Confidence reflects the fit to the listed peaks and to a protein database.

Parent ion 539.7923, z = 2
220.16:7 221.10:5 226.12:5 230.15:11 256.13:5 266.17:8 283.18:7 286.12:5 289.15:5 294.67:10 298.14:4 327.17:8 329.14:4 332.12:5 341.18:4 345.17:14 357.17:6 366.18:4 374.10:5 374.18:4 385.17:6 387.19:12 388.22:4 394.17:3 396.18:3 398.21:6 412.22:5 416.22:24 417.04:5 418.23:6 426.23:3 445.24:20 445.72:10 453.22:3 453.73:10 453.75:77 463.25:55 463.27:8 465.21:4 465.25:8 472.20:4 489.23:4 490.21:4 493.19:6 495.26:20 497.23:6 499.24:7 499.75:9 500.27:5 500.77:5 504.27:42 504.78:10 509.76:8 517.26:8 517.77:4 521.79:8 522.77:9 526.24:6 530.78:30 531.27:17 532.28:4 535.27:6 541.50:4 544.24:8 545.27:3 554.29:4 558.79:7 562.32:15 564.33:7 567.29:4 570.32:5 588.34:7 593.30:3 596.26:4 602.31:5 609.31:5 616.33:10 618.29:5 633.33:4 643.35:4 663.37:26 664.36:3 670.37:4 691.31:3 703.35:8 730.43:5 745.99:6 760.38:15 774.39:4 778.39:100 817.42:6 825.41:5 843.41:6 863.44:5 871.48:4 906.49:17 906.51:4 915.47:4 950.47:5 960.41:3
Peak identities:
463.25,y5
562.32,y6
663.37,y7
778.39,y8
906.49,y9
453.75,y9++
504.27,y10++
416.22,b4
517.26,b5
616.33,b6
445.24,y5-H2O
760.38,y8-H2O
495.26,y10-H2O++
283.18,b3-H2O
398.21,b4-H2O
499.24,b5-H2O
387.19,b8-NH3++
843.41,b9-H2O
388.22,a4
588.34,a6
530.78,parent-H2O++
531.27,parent-NH3++
345.17,int(TKD)
Proposed peptide: ATKDTVSSAAK (confidence 0.99)
Modified residues: none
Explained intensity: 57%
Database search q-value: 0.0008
Source protein: Seed biotin-containing protein SBP65 (LOC101504303, A0A1S2XET4)
Specificity: one end was not made by the enzyme

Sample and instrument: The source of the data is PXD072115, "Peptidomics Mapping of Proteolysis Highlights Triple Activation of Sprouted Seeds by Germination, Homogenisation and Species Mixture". Instrument used: timsTOF Pro.